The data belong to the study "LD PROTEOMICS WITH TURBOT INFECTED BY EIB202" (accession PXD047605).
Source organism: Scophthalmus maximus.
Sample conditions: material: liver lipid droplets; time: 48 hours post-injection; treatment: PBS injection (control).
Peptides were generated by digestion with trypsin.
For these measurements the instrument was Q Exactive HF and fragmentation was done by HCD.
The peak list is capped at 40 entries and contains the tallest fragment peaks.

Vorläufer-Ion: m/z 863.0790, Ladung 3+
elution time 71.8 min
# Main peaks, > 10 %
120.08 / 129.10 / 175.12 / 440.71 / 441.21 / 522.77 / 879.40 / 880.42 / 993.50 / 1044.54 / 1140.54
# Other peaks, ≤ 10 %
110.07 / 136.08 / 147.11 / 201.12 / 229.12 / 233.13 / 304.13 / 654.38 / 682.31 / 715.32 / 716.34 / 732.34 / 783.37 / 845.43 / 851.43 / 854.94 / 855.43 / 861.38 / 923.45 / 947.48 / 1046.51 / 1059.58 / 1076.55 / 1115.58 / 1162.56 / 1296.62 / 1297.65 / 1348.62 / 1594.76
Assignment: SGPAQSGFFPSVEGVM[Oxidation]LPTGTFSDR [99%]
Modified residues: oxidation on M16 | Elemental formula: C114H171N29O38S | Precursor error: +3.5 ppm | Intensity explained: 62% | Backbone bonds with an ion: 12 of 24 | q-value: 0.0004 | Protein: 2,4-dienoyl CoA reductase 1, mitochondrial (decr1, A0A8D3CHR9) | Position in protein: 35-59 | Species: Scophthalmus maximus | Neutral mass: 2586.215 Da | Termini: one end was not made by the enzyme
Annotated peaks: 120.08 = immonium F; 175.12 = y1; 201.12 = int. VE-CO; 229.12 = int. VE; 304.13 = int. GVM[Oxidation]; 440.71 = y8^2+; 441.21 = b5; 682.31 = y6; 715.32 = b8-NH3; 732.34 = b8; 783.37 = y7; 861.38 = b9-H2O; 879.40 = b9; 880.42 = y8; 993.50 = y9; 1140.54 = y10; 1162.56 = b12; 1296.62 = y12; 1348.62 = b14; 1594.76 = y15-NH3